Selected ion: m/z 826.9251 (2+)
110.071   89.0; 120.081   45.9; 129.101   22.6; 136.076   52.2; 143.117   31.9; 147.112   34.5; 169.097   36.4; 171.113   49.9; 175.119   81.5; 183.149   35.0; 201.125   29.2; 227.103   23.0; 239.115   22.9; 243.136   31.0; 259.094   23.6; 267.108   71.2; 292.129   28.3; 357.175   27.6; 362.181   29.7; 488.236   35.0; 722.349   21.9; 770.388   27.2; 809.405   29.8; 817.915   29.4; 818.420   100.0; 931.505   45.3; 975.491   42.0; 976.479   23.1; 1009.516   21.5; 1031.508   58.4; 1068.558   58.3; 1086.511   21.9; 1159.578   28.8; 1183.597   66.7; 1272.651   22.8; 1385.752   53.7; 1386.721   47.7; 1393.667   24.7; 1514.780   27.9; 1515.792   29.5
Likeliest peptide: IENIDHLGFYIYR, almost certain, 99%
Calculated mass: 1651.8358 Da; Matched intensity: 49%; Bonds covered: 8 of 12; Observed mass: 1651.836 Da; Stretches of unproven order: G8-Y12
Peaks accounted for: immonium H 110.071, immonium F 120.081, immonium Y 136.076, internal LG-CO 143.117, internal LG 171.113, y1 175.119, b2 243.136, b3 357.175, b6 722.349, y12^2 770.388, precursor-H2O^2 817.915, y6 818.420, y7 931.505, y8 1068.558, y9 1183.597, y11-NH3 1393.667

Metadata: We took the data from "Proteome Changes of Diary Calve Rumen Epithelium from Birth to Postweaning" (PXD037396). Species of origin: Bos taurus. Digestion enzyme: trypsin. Data were collected with HCD fragmentation on Q Exactive HF.